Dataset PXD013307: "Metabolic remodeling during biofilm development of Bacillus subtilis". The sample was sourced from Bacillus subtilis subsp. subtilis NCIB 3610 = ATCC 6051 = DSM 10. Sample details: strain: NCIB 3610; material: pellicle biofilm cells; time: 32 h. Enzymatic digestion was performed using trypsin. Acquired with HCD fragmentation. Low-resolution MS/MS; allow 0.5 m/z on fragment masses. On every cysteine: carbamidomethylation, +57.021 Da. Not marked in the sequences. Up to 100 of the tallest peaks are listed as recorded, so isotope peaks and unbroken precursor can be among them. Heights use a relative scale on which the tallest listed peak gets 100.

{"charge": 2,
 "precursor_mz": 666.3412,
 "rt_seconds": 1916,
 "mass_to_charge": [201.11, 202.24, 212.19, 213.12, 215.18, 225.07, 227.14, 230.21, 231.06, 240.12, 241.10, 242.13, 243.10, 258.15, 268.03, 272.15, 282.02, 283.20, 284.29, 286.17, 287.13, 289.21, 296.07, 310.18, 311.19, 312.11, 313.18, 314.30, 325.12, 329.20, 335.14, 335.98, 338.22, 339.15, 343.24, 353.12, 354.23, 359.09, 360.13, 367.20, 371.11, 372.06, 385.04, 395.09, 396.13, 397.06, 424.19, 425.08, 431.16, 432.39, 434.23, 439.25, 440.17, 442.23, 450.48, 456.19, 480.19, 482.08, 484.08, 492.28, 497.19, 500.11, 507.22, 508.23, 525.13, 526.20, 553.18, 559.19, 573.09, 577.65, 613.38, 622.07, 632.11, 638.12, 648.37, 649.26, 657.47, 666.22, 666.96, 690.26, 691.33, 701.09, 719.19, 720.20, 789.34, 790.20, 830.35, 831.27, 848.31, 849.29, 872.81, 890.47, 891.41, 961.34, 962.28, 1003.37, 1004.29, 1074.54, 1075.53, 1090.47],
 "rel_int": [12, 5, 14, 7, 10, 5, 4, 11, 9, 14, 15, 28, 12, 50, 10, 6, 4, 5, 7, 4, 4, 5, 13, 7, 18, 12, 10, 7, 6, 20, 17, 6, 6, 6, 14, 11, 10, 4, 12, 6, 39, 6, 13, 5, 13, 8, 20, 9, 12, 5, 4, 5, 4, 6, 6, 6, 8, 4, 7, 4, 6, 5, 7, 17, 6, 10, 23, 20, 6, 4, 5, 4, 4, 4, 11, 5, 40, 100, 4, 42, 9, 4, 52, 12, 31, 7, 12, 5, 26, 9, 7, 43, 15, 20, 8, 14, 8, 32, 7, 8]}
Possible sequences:
#1 QEALTVMQAANR 99%
Modified residues: none
Chemical formula: C54H94N18O19S
Calculated mass: 1330.6663 Da
Error: +1.1 ppm
Explained intensity: 37%
Bonds covered: 9 of 11
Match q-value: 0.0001
Measured neutral mass: 1330.668 Da
Order taken from the database: Q1-E2, N11-R12
Identified fragments: 289.21 = y2, 360.13 = y3, 431.16 = y4, 559.19 = y5, 690.26 = y6, 789.34 = y7, 890.47 = y8, 1003.37 = y9, 1074.54 = y10, 258.15 = b2, 329.20 = b3, 442.23 = b4, 240.12 = b2-H2O, 241.10 = b2-NH3, 311.19 = b3-H2O, 424.19 = b4-H2O, 525.13 = b5-H2O, 526.20 = b5-NH3, 230.21 = a2, 657.47 = p-H2O²⁺, 691.33 = y6+i, 790.20 = y7+i, 891.41 = y8+i, 1004.29 = y9+i, 1075.53 = y10+i